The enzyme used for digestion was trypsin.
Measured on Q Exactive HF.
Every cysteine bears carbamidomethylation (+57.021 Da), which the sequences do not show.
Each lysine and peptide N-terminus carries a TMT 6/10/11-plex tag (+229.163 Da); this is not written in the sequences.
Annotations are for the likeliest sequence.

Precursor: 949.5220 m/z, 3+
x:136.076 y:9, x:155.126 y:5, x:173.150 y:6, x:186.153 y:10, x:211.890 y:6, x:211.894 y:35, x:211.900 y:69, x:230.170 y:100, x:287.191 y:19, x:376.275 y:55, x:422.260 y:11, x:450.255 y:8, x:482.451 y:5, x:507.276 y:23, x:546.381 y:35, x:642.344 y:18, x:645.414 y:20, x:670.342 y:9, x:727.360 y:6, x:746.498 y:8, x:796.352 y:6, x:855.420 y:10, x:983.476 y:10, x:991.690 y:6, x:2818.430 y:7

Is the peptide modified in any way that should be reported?
No.

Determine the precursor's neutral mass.
2845.544 Da = 3 × (m/z − 1.00728).

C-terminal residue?
K, lysine.

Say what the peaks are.
136.076: imm. Y
230.170: cleaved tag
287.191: b1
376.275: y1
422.260: a2
450.255: b2
507.276: b3
546.381: y3
642.344: a4
645.414: y8^2
670.342: b4
727.360: b5
746.498: y5
855.420: b6
983.476: b8

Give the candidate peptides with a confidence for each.
- GYGYGQGAGTLSTDKGESLGIK 99%

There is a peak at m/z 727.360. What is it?
The peak at m/z 727.360 is b5: the first 5 residues (GYGYG), charge 1+.

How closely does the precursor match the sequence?
Taking 949.5216 as the calculated m/z, the error equals +0.4 ppm.

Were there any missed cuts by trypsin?
Missed cleavages: 1; C-terminal to K15.

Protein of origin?
Cysteine and glycine-rich protein 1 (Csrp1, P97315), residues 70 to 91.